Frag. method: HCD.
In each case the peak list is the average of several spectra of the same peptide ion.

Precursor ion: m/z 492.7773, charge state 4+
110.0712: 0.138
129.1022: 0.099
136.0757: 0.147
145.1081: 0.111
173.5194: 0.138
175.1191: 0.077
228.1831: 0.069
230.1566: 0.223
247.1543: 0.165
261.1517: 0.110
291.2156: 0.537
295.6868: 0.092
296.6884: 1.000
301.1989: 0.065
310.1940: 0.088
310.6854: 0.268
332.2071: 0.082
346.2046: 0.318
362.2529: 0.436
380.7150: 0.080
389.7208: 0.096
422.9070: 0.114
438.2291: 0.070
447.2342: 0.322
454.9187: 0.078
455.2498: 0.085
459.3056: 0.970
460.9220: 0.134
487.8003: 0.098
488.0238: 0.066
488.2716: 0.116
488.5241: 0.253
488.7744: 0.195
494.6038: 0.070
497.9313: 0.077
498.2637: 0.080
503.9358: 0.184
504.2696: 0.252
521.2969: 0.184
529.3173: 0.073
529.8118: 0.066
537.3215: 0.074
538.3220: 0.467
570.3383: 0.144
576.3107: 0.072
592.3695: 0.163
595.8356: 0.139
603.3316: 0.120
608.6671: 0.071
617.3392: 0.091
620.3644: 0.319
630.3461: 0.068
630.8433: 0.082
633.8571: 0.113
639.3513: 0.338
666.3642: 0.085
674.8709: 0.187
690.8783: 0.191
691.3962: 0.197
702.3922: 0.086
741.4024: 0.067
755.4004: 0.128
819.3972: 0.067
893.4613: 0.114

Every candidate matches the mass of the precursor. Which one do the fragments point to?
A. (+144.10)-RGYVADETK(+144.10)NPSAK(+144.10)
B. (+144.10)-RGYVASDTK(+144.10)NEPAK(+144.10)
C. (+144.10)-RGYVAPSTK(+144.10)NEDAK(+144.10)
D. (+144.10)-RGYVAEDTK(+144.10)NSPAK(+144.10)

B, peptide (+144.10)-RGYVASDTK(+144.10)NEPAK(+144.10). How many b and y ions match? 11 for A, 25 for B, 15 for C and 15 for D.

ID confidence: confident
Fragment assignments: imm. Y 136.08 | intact tag 145.11 | y3^2 230.16 | b3^2 261.15 | y1 291.22 | b4^2 310.69 | b5^2 346.20 | y2 362.25 | b6-H2O^2 380.72 | b6^2 389.72 | b9^3 422.91 | b7-H2O^2 438.23 | b7^2 447.23 | y3 459.31 | b10^3 460.92 | y6^2 487.80 | parent-H2O^4 488.27 | parent-NH3^4 488.52 | parent-NH3^4 isotope 488.77 | b11^3 503.94 | b3-NH3 504.27 | b3 521.30 | y7-H2O^2 529.32 | y7-NH3^2 529.81 | y7^2 538.32 | y4-H2O 570.34 | internal SDTK(+144.10) 576.31 | a4 592.37 | y8^2 595.84 | internal DTK(+144.10)N 603.33 | internal TK(+144.10)NE 617.34 | b4 620.36 | y9-H2O^2 630.35 | y9-NH3^2 630.84 | b9^2 633.86 | y9^2 639.35 | y10^2 674.87 | b10^2 690.88 | b5 691.40 | y5 702.39 | b11^2 755.40 | b7 893.46